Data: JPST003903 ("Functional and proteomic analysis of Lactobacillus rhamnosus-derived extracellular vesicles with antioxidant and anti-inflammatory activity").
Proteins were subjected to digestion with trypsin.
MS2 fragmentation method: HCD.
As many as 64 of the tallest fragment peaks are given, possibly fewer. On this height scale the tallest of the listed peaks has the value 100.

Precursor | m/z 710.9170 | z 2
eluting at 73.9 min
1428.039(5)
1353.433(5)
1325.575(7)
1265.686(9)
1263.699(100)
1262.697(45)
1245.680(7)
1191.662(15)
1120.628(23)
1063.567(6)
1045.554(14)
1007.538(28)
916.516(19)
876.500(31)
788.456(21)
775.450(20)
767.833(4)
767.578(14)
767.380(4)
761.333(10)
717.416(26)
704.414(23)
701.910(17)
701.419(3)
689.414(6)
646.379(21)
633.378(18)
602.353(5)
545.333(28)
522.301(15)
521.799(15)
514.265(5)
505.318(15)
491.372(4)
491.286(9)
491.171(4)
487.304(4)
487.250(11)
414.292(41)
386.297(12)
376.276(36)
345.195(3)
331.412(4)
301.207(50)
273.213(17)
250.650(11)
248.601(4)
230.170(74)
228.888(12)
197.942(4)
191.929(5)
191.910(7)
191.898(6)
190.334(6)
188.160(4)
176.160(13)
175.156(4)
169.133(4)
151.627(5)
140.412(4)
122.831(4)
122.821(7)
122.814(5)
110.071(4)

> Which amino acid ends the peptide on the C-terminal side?
That is lysine (K).

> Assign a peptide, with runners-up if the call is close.
[TMT6plex]-ALMTAAQEK[TMT6plex] (prob. 99%)

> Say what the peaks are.
cleaved tag at 230.170, b1 at 301.207, b2 at 414.292, y1 at 376.276, y6 at 876.500, y7 at 1007.538, b3 at 545.333, b5 at 717.416, y8 at 1120.628, y4 at 704.414, b6 at 788.456, b4 at 646.379, y5 at 775.450, b7 at 916.516, y3 at 633.378, precursor-H2O(2+) at 701.910, a1 at 273.213, y2 at 505.318, b8 at 1045.554, a2 at 386.297, y2-H2O at 487.304